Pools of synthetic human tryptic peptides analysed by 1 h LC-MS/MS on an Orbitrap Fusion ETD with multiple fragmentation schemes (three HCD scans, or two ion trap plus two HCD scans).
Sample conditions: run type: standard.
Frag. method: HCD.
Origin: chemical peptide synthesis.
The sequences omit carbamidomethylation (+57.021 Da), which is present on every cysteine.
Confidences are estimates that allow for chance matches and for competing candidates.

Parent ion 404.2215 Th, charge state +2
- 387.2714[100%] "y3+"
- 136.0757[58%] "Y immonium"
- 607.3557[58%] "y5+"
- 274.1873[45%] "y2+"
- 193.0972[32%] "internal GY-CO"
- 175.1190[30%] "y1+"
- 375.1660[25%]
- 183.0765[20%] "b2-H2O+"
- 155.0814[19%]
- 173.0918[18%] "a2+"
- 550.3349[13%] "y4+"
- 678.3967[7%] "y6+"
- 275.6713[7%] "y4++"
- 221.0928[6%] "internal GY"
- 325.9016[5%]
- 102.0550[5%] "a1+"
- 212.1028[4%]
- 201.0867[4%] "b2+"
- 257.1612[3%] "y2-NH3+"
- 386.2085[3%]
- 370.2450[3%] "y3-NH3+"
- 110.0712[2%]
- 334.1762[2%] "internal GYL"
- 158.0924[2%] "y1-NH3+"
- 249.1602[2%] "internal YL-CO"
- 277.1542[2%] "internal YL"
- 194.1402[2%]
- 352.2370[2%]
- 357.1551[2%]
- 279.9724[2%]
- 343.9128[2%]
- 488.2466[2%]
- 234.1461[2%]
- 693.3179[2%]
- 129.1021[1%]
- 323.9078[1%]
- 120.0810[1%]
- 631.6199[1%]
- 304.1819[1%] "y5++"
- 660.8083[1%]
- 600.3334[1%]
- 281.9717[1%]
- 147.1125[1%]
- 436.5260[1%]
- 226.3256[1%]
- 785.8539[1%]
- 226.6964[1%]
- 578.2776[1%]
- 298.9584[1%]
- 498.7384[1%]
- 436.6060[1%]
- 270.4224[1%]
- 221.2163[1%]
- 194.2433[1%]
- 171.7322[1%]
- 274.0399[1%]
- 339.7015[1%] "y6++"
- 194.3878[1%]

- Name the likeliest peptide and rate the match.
  #1 EAGYLVR | very strong, 99%